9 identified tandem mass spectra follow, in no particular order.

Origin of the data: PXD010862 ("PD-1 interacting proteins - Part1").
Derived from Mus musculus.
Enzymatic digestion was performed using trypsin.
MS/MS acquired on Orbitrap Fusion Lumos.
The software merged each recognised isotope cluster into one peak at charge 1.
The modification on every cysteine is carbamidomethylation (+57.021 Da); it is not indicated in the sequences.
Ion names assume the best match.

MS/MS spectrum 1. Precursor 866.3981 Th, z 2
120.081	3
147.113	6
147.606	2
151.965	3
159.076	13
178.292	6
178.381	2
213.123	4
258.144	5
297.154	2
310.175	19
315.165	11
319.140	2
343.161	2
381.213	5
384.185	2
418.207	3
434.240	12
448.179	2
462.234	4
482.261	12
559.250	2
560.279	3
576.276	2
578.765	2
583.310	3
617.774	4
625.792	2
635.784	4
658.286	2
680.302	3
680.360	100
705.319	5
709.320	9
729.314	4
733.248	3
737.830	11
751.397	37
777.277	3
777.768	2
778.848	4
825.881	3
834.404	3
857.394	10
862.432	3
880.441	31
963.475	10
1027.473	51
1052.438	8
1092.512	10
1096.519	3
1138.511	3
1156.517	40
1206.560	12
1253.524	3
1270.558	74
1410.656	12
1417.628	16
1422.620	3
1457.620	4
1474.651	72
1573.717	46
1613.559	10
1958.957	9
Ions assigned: 147.11 (y_1 +K); 310.18 (y_2 +Y); 381.21 (y_3 +A); 482.26 (y_4 +T); 583.31 (y_5 +T); 680.36 (y_6 +P); 751.40 (y_7 +A); 880.44 (y_8 +E); 1027.47 (y_9 +M(ox)); 1156.52 (y_10 +E); 578.77 (y_10²⁺); 1270.56 (y_11 +N); 635.78 (y_11²⁺); 1417.63 (y_12 +F); 709.32 (y_12²⁺); 1474.65 (y_13 +G); 737.83 (y_13²⁺); 1573.72 (y_14 +V); 159.08 (b_2 +SA); 258.14 (b_3 +V); 315.17 (b_4 +G); 462.23 (b_5 +F); 576.28 (b_6 +N); 705.32 (b_7 +E); 1052.44 (b_10 +M(ox)EA); 1422.62 (b_14); 862.43 (y_8-H2O); 963.48 (y_9-CH4SO); 1092.51 (y_10-CH4SO); 1138.51 (y_10-H2O); 1206.56 (y_11-CH4SO); 1253.52 (y_11-NH3); 1410.66 (y_13-CH4SO); 1457.62 (y_13-NH3); 729.31 (y_13-NH3²⁺); 778.85 (y_14-NH3²⁺); 297.15 (b_4-H2O); 559.25 (b_6-NH3); 434.24 (a_5); 857.39 (precursor-H2O²⁺); 319.14 (int GFN); 418.21 (int VGFN); 448.18 (int GFNE); 120.08 (imm F)
Best match: SAVGFNEM(ox)EAPTTAYK
Estimated probability: 99%
Modifications: oxidation on M8
Chemical formula: C75H114N18O27S
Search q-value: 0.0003

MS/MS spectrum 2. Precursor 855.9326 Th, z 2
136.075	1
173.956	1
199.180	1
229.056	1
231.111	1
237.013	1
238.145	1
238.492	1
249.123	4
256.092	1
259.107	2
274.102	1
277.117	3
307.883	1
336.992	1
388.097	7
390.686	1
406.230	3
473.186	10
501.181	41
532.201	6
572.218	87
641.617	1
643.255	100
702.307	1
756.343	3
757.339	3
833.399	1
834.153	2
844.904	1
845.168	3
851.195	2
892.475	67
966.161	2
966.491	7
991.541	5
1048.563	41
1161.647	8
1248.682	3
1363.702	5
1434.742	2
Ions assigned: 406.23 (y_4); 892.48 (y_8); 991.54 (y_9 +V); 1048.56 (y_10 +G); 1161.65 (y_11 +L); 1248.68 (y_12 +S); 1363.70 (y_13 +D); 1434.74 (y_14 +A); 277.12 (b_2 +EF); 259.11 (b_2-H2O); 532.20 (b_5-H2O); 702.31 (b_7-H2O); 249.12 (a_2); 256.09 (int ADS-H2O); 274.10 (int ADS)
Best match: EFADSLGVPFLETSAK
Estimated probability: 99%
Modifications: none
Chemical formula: C78H119N17O26
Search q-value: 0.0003

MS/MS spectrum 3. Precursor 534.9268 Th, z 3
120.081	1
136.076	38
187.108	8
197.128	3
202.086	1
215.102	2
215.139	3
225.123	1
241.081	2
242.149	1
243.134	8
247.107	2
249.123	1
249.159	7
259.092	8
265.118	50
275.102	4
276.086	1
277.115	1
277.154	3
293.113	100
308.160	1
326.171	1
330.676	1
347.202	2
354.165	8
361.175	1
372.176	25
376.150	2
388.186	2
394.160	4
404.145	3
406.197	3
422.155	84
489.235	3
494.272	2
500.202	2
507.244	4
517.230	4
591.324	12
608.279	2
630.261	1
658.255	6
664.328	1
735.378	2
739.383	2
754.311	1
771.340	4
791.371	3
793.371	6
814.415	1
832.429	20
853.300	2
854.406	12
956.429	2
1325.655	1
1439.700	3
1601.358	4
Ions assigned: 347.20 (y_3 +TAR); 494.27 (y_4 +F); 591.32 (y_5 +P); 735.38 (y_7 +GS); 832.43 (y_8 +P); 1325.66 (y_12); 1439.70 (y_13 +N); 658.26 (b_5); 771.34 (b_6 +I); 330.68 (y_6-H2O²⁺); 814.42 (y_8-H2O); 754.31 (b_6-NH3); 630.26 (a_5); 120.08 (imm F); 136.08 (imm Y)
Best match: YNDQHIPGSPFTAR
Estimated probability: 99%
Modifications: none
Chemical formula: C71H103N21O22
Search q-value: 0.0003

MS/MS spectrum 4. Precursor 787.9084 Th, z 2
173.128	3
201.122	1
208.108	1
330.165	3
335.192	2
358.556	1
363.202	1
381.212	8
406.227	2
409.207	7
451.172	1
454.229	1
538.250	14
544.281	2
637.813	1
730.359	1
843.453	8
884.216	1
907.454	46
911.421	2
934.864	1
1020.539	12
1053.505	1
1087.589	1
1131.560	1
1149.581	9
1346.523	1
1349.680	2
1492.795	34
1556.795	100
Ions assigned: 335.19 (y_3 +STK); 406.23 (y_4 +A); 907.45 (y_9); 454.23 (y_9²⁺); 1020.54 (y_10 +L); 1149.58 (y_11 +E); 843.45 (y_9-CH4SO); 1131.56 (y_11-H2O); 208.11 (b_2-H2O); 409.21 (b_4-NH3); 538.25 (b_5-NH3); 330.17 (int SIE)
Best match: QPSIELPSM(ox)AVASTK
Estimated probability: 90%
Modifications: oxidation on M9
Chemical formula: C67H115N17O24S
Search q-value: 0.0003

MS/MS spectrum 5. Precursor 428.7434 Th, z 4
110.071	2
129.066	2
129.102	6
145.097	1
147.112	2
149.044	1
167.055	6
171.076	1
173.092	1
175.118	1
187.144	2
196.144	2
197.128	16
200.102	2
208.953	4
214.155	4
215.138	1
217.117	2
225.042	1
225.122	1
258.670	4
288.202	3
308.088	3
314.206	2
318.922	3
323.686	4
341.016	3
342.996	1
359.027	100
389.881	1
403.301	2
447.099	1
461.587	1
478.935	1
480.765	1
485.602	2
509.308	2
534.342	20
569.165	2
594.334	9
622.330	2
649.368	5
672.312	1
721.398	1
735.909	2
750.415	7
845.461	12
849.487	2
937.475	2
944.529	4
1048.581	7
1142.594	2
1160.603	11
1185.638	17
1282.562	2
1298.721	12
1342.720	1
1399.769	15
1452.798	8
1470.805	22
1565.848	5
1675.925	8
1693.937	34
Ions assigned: 147.11 (y_1 +K); 403.30 (y_3 +KK); 534.34 (y_4 +M); 649.37 (y_5 +D); 750.42 (y_6 +T); 849.49 (y_7 +V); 1048.58 (y_9 +AQ); 1185.64 (y_10 +H); 1298.72 (y_11 +L); 1399.77 (y_12 +T); 1470.81 (y_13 +A); 735.91 (y_13²⁺); 1565.85 (b_14); 129.10 (y_1-H2O); 480.77 (y_8-NH3²⁺); 1452.80 (y_13-H2O); 225.12 (b_2-NH3); 509.31 (b_5-H2O); 323.69 (b_6-H2O²⁺); 845.46 (b_8-H2O); 944.53 (b_9-H2O); 1160.60 (b_11-H2O); 214.16 (a_2); 145.10 (int AT-CO); 173.09 (int AT); 187.14 (int TL-CO); 197.13 (int TL-H2O); 200.10 (int AQ); 215.14 (int TL); 110.07 (imm H)
Best match: QIATLHAQVTDMKKK
Estimated probability: 99%
Modifications: none
Chemical formula: C74H130N22O22S
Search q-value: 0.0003

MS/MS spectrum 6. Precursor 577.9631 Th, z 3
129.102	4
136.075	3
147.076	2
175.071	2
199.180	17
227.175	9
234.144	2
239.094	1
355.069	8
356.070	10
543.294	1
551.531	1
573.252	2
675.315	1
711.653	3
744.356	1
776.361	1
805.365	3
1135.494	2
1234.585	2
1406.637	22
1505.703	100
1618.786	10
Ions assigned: 234.14 (y_2 +SK); 805.37 (y_8); 1234.59 (y_12); 675.32 (y_13²⁺ +D); 1406.64 (y_14 +G); 1505.70 (y_15 +V); 1618.79 (y_16 +I); 227.18 (b_2 +II); 129.10 (y_1-H2O); 744.36 (y_15-H2O²⁺); 199.18 (a_2)
Best match: IIVGDATEKGEAQDASK
Estimated probability: 90%
Modifications: none
Chemical formula: C72H122N20O29
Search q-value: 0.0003

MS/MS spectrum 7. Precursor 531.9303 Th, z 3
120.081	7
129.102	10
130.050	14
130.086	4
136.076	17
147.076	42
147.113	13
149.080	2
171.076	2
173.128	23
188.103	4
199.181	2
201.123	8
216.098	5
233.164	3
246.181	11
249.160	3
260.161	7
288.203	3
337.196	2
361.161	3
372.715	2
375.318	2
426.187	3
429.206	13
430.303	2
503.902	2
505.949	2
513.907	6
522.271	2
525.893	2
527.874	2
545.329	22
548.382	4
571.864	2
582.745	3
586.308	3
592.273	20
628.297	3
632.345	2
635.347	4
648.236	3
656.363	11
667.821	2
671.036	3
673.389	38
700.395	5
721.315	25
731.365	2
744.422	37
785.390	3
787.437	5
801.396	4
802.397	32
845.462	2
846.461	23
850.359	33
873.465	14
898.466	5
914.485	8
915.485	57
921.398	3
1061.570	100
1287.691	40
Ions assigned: 147.11 (y_1 +K); 246.18 (y_2 +V); 430.30 (y_4 +AI); 545.33 (y_5 +D); 673.39 (y_6 +Q); 337.20 (y_6²⁺); 744.42 (y_7 +A); 372.72 (y_7²⁺); 873.47 (y_8 +E); 429.21 (b_4); 592.27 (b_5 +Y); 721.32 (b_6 +E); 361.16 (b_6²⁺); 850.36 (b_7 +E); 921.40 (b_8 +A); 582.75 (b_10²⁺ +QD); 129.10 (y_1-H2O); 130.09 (y_1-NH3); 656.36 (y_6-NH3); 731.37 (y_13-H2O²⁺); 136.08 (imm Y)
Best match: NKGEYEEAQDAIVK
Estimated probability: 99%
Modifications: none
Chemical formula: C68H108N18O26
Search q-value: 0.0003

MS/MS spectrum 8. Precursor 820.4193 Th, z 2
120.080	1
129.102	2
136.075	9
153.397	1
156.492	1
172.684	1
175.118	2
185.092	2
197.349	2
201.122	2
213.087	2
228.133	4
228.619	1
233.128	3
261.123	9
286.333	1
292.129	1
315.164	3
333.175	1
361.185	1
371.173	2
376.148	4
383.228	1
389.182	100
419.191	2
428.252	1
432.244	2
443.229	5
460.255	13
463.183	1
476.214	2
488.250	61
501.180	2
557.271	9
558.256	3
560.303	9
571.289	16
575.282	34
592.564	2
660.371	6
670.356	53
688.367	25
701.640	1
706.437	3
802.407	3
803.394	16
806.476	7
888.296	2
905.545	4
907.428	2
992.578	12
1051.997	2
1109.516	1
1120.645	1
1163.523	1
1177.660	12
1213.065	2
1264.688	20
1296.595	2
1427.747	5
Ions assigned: 806.48 (y_7); 905.55 (y_8 +V); 992.58 (y_9 +S); 1120.65 (y_10 +Q); 1177.66 (y_11 +G); 1264.69 (y_12 +S); 1427.75 (y_13 +Y); 213.09 (b_2 +DP); 376.15 (b_3 +Y); 463.18 (b_4 +S); 129.10 (y_1-H2O); 1163.52 (b_11-H2O); 185.09 (a_2); 120.08 (imm F); 136.08 (imm Y)
Best match: DPYSGQSVSLFQALK
Estimated probability: 99%
Modifications: none
Chemical formula: C74H114N18O24
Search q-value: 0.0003

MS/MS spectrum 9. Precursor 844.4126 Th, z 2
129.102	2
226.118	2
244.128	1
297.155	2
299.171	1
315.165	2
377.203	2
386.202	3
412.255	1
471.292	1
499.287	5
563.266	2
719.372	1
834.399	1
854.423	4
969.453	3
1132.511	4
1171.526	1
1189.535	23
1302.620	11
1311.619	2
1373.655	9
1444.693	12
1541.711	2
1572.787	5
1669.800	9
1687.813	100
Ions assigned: 377.20 (y_3 +TEK); 563.27 (y_5 +GE); 854.42 (y_7 +YK); 969.45 (y_8 +D); 1132.51 (y_9 +Y); 1189.54 (y_10 +G); 1302.62 (y_11 +L); 1373.66 (y_12 +A); 1444.69 (y_13 +A); 1572.79 (y_14 +K); 244.13 (b_2 +DK); 315.17 (b_3 +A); 386.20 (b_4 +A); 499.29 (b_5 +L); 719.37 (b_7 +GY); 834.40 (b_8 +D); 1311.62 (b_12); 1541.71 (b_14 +TE); 129.10 (y_1-H2O); 1171.53 (y_10-H2O); 226.12 (b_2-H2O); 297.16 (b_3-H2O); 471.29 (a_5); 1687.81 (precursor)
Best match: DKAALGYDYKGETEK
Estimated probability: 99%
Modifications: none
Chemical formula: C74H114N18O27
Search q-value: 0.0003